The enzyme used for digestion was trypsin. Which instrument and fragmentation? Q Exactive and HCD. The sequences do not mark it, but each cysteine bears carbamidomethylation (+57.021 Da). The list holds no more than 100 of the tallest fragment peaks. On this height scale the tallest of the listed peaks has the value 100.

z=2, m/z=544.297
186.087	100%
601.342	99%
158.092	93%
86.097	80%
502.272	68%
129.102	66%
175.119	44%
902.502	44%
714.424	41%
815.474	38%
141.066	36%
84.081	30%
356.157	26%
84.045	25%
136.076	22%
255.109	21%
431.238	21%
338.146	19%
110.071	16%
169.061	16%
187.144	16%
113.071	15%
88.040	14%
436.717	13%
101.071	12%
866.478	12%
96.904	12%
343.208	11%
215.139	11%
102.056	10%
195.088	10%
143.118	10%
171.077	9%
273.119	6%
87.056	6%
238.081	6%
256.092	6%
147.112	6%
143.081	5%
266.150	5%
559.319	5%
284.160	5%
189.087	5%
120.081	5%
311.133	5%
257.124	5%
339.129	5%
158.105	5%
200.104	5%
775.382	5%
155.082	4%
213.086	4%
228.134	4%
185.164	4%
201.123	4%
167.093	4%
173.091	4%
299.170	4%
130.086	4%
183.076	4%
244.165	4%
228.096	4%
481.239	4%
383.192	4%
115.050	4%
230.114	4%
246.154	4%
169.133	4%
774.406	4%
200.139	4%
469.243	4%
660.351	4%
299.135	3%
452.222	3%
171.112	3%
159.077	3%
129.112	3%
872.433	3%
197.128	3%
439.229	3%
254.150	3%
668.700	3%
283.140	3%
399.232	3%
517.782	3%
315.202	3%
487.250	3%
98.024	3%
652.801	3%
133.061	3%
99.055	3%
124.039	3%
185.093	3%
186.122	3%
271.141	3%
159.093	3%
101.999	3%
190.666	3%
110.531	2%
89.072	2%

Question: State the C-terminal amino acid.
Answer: Arginine, i.e. R.

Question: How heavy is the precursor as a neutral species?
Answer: A neutral mass of 1086.579 Da follows from (m/z − 1.00728) × 2.

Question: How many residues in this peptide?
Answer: 11 residues in total.

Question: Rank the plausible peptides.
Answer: NASTIVANAAR
Estimated confidence: 0.99

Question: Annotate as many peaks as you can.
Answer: 186.09 (b2); 601.34 (y6); 158.09 (a2); 86.10 (imm L/I); 502.27 (y5); 175.12 (y1); 902.50 (y9); 714.42 (y7); 815.47 (y8); 141.07 (internal-AS-H2O); 356.16 (b4-H2O); 255.11 (b3-H2O); 431.24 (y4); 169.06 (b2-NH3); 187.14 (internal-TI-CO); 215.14 (internal-TI); 143.12 (internal-VA-CO); 171.08 (internal-ST-H2O); 273.12 (b3); 87.06 (a1); 256.09 (b3-NH3); 143.08 (internal-AA); 189.09 (internal-ST); 257.12 (internal-ANA); 246.15 (y2); 469.24 (b5-H2O); 171.11 (internal-VA); 159.08 (internal-AS); 129.11 (imm R); 197.13 (internal-TI-H2O); 399.23 (y8-H2O++); 487.25 (b5)